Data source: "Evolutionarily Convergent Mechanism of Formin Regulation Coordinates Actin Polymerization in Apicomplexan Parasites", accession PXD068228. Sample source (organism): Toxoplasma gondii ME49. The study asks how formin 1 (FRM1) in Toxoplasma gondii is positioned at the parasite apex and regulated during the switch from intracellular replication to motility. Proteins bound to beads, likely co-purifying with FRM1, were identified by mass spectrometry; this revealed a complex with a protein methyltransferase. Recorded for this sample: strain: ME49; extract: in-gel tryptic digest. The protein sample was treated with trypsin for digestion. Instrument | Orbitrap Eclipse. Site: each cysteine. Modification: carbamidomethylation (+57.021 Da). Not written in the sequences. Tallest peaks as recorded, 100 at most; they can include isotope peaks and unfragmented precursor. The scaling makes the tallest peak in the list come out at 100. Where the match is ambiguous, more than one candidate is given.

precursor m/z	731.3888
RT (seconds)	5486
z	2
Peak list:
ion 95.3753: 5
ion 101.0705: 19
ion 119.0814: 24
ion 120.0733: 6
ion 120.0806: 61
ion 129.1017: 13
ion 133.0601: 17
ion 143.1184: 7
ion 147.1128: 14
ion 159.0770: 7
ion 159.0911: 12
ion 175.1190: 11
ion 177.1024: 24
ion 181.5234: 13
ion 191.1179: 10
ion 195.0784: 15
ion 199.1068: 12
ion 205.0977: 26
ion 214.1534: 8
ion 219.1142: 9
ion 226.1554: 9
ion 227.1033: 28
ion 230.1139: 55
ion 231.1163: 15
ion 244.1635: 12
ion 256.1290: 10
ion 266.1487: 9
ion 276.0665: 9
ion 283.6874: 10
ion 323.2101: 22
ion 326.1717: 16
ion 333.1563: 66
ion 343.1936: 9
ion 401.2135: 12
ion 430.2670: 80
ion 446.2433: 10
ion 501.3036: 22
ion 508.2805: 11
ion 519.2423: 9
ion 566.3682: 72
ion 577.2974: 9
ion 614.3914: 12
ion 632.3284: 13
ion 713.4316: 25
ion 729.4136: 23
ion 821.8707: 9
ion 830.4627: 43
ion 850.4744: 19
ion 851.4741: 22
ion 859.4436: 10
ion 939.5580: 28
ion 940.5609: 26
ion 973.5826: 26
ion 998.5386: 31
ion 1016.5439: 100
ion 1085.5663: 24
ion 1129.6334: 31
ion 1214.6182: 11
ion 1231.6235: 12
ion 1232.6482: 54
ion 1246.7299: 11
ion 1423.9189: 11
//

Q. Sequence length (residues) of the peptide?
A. 13 residues long.

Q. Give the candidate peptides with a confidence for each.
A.
1. GFQIWTDLAPSVK	near certain

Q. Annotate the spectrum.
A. imm(Q) 101.0705; imm(F) 120.0806; y(1)-H2O 129.1017; y(1) 147.1128; imm(W) 159.0911; a(2) 177.1024; b(2) 205.0977; APS internal 256.1290; b(3) 333.1563; y(4) 430.2670; b(4) 446.2433; y(5) 501.3036; y(6) 614.3914; b(5) 632.3284; y(7) 729.4136; y(8) 830.4627; y(9)-H2O 998.5386; y(9) 1016.5439; y(10) 1129.6334

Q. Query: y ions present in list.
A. y1, y4, y5, y6, y7, y8, y9 and y10.

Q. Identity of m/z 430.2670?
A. The signal at m/z 430.2670 is annotated y(4): the last 4 residues (PSVK), charge 1+.

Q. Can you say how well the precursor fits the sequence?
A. Theoretical m/z 731.3905; mass error -2.3 ppm.